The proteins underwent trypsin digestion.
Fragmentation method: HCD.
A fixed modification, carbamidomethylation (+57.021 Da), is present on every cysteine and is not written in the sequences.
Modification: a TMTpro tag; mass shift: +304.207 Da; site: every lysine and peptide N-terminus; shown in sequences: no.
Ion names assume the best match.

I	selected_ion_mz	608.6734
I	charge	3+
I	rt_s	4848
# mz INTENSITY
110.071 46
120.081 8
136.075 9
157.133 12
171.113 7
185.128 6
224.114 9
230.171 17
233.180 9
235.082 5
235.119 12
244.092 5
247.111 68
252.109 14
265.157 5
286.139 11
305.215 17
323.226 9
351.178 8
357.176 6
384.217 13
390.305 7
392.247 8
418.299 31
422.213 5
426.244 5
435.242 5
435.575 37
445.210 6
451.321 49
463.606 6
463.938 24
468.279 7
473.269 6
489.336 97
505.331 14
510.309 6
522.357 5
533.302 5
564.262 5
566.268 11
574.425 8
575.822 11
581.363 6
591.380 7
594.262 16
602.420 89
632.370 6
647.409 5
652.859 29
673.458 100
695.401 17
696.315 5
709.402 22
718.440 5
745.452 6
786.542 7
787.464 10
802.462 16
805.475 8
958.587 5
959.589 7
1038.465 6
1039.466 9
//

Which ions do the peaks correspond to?
y(2) +PM = 247.11; y(4) +PT = 445.21; y(6) +NH = 696.32; y(10) = 1038.47; b(1) +L = 418.30; b(2) +A = 489.34; b(3) +I = 602.42; b(4) +A = 673.46; b(5) +L = 786.54; b(7) +GD = 958.59; y(5)-18 = 564.26; a(1) = 390.31; a(3) = 574.43; internal AI-28 = 157.13; internal LG = 171.11; internal AI = 185.13; internal NH-28 = 224.11; internal HP = 235.12; internal GDA = 244.09; internal NH = 252.11; internal LGD = 286.14; internal VNH = 351.18; internal ALGD = 357.18; internal AVNH = 422.21; immonium H = 110.07; tag ion = 305.22

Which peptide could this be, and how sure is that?
LAIALGDAVNHPTPM, probability 0.99

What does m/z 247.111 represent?
m/z 247.111 is due to y(2), that is, the last 2 residues (PM), charge 1+.

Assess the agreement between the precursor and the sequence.
The calculated m/z is 608.6718, so the error is +2.6 ppm.

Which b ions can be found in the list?
b1, b2, b3, b4, b5 and b7.